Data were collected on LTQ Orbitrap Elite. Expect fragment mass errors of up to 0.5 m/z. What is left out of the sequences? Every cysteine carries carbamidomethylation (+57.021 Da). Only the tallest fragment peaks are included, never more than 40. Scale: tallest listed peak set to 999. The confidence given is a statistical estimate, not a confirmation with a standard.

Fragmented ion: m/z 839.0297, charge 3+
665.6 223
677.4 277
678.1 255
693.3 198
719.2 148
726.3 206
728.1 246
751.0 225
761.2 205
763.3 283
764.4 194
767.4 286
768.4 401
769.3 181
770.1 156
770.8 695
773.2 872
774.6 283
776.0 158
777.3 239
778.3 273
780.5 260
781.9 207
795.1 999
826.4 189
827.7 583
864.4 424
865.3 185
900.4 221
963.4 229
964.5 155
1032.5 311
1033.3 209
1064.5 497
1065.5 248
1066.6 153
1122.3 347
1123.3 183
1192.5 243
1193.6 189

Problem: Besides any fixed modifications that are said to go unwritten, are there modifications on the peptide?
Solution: Yes, it bears phosphorylation on S3.

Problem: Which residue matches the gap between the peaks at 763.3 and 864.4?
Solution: Gap: 101.1 | Match: threonine (T) | Residue mass: 101.0

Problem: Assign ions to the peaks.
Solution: 665.6 y11++ | 677.4 b12-H3PO4++ | 726.3 b12++ | 728.1 b13-H3PO4++ | 763.3 y6+ | 777.3 b13++ or b14-H3PO4++ | 826.4 b14++ | 864.4 y7+ | 865.3 y7+ isotope | 900.4 b7+ | 963.4 y8+ | 964.5 y8+ isotope | 1032.5 y18++ | 1064.5 y9+ | 1065.5 y9+ isotope | 1122.3 b20-H3PO4++ | 1192.5 y10+ | 1193.6 y10+ isotope

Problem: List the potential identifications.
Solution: RQS(+79.97)GLYDGQTHQTVTNCAQDR
Estimated confidence: 0.90
Other contenders: RQSGLYDGQT(+79.97)HQTVTNCAQDR, 0.05

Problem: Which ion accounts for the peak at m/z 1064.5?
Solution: m/z 1064.5 is assigned as y9+, that is, the last 9 residues (TVTNCAQDR), charge 1+.

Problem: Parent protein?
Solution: Formin-binding protein 1 (Fnbp1, Q80TY0), residues 494 to 514.

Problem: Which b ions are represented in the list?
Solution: b7, b12 and b14.

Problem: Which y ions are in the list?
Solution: y6, y7, y8, y9, y10, y11 and y18.